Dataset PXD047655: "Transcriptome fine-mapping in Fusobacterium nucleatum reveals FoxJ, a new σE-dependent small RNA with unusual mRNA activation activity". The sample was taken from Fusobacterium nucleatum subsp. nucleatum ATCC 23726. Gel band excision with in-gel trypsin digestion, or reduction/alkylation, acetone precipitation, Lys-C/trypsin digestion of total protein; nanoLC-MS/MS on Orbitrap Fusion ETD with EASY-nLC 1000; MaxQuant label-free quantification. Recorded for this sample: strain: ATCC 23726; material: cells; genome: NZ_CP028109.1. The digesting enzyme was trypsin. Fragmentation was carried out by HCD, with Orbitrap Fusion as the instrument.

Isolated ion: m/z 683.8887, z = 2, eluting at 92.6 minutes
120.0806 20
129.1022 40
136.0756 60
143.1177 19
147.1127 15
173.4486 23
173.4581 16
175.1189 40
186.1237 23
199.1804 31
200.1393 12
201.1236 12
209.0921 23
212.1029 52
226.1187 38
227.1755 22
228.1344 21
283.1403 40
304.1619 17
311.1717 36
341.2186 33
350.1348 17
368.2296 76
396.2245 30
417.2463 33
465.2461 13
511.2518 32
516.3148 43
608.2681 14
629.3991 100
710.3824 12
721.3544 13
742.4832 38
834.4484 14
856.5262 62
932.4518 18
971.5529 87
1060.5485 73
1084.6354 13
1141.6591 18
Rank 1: KN(-nh3)GIDNILVIER
P(correct): 0.40
Alternative assignments: another sequence or form 0.60
Precursor neutral mass: 1365.763 Da
Interpreted peaks: 629.3991 = y5, 971.5529 = y8, 368.2296 = a4, 856.5262 = y7, 516.3148 = y4, 175.1189 = y1, 283.1403 = b3, 742.4832 = y6, 226.1187 = b2, 341.2186 = internal NIL, 417.2463 = y3, 511.2518 = b5, 199.1804 = internal IL-28, 396.2245 = b4, 209.0921 = b2-17, 227.1755 = internal IL, 228.1344 = internal NI, 1141.6591 = y10, 304.1619 = y2, 608.2681 = b6-17, 721.3544 = b7-17, 1084.6354 = y9, 200.1393 = internal NI-28